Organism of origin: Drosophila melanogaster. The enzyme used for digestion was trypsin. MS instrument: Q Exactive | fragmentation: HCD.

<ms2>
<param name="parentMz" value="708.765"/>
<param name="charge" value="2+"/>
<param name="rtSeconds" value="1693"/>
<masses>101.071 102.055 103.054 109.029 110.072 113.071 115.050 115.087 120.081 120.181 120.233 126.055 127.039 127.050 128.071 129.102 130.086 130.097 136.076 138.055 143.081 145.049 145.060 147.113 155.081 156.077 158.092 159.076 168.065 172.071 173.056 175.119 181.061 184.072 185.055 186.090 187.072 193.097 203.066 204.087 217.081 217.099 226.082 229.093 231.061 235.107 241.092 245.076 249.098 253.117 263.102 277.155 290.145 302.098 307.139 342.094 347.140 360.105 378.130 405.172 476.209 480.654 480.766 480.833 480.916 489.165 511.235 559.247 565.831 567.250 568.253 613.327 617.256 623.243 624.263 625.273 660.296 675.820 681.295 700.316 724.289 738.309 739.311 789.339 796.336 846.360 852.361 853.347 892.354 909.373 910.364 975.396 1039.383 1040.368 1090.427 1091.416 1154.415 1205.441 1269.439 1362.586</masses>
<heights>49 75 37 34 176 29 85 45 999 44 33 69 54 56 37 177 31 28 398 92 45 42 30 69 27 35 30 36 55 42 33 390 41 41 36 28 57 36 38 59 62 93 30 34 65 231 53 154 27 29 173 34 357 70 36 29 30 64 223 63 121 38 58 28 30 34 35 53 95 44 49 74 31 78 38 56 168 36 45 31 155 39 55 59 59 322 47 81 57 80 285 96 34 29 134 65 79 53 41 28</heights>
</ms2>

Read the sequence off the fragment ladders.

The precursor ion at m/z 708.765 carries charge 2+, so its neutral mass is 1415.515 Da.

y ladder (C-terminus first), start = water + proton (19.018):
y1 175.119: +156.101 = R
y2 290.145: +115.026 = D
y3 405.172: +115.027 = D
y4 476.209: +71.037 = A
y5 623.243: +147.034 = M(+15.99)
y6 724.289: +101.046 = T
y7 853.347: +129.058 = E
y8 910.364: +57.017 = G
y10 1154.415: +244.051 = a mass that would fit D + E
y11 1269.439: +115.024 = D
What remains between the final y ion and the whole peptide (MH+)? 147.08 = F

b ladder from the N-terminus, baseline proton = 1.007:
b2 263.102: +262.095 = a mass that would fit D + F, or M + M
b3 378.130: +115.028 = D

From b 378.130, y 910.364 and the neutral mass: 129.04 = E

The match is the peptide FDDEGETM[Oxidation]ADDR. Its calculated mass is 1415.515 Da.

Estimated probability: 0.99
Marked peaks:
immonium E	102.06
immonium F	120.08
y(1)-NH3	158.09
EG-CO internal	159.08
y(1)	175.12
EG internal	187.07
DD-CO internal	203.07
DE-CO internal	217.08
DD internal	231.06
a(2)	235.11
DE internal	245.08
b(2)	263.10
y(2)	290.15
DEG internal	302.10
DDE-H2O internal	342.09
DDE internal	360.11
b(3)	378.13
y(3)	405.17
y(4)	476.21
b(4)-H2O	489.17
y(5)-CH4SO	559.25
y(5)	623.24
y(6)-CH4SO	660.30
y(6)	724.29
y(7)-CH4SO	789.34
y(8)-CH4SO	846.36
y(7)	853.35
y(8)-H2O	892.35
y(8)	910.36
y(9)-CH4SO	975.40
y(9)	1039.38
y(10)-CH4SO	1090.43
y(10)	1154.42
y(11)	1269.44